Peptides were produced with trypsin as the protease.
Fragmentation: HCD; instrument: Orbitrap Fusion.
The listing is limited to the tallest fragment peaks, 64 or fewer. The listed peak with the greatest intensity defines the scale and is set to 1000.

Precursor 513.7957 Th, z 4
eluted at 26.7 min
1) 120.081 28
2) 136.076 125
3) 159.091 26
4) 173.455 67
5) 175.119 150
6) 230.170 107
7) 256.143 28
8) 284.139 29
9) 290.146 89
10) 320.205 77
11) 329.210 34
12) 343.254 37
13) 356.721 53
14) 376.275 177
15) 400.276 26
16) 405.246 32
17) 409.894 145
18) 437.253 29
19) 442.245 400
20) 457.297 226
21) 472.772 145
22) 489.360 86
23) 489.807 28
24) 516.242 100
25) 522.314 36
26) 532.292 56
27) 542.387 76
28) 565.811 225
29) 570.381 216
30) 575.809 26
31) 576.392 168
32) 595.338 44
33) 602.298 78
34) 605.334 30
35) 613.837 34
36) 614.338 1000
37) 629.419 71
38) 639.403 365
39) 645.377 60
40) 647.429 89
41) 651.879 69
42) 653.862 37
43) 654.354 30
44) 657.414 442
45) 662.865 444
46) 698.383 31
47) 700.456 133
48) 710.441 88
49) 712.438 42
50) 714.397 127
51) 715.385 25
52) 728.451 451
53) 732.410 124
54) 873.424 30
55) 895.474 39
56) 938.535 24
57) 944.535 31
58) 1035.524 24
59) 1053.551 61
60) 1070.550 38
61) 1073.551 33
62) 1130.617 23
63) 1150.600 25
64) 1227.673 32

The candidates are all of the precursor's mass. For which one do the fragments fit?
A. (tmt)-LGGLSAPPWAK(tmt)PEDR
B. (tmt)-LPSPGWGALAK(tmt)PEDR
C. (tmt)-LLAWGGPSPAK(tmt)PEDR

(tmt)-LGGLSAPPWAK(tmt)PEDR (A). Count of matched b and y ions: 20 for A, 7 for B and 7 for C.

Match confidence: 99%
Assignments: imm. W at 159.091; y1 at 175.119; cleaved tag at 230.170; int. PW-CO at 256.143; int. PW at 284.139; y2 at 290.146; b1 at 343.254; b2 at 400.276; y8+++ at 409.894; y5++ at 437.253; y9+++ at 442.245; b3 at 457.297; y6++ at 472.772; y4 at 516.242; a4 at 542.387; y7++ at 565.811; b4 at 570.381; y8-H2O++ at 605.334; y8++ at 614.338; a5 at 629.419; b5-H2O at 639.403; y9-H2O++ at 653.862; y9-NH3++ at 654.354; b5 at 657.414; y9++ at 662.865; y10++ at 698.383; a6 at 700.456; b6-H2O at 710.441; int. PWAK(tmt) at 712.438; b6 at 728.451; int. PWAK(tmt)PE at 938.535; y6 at 944.535; y7 at 1130.617; y8 at 1227.673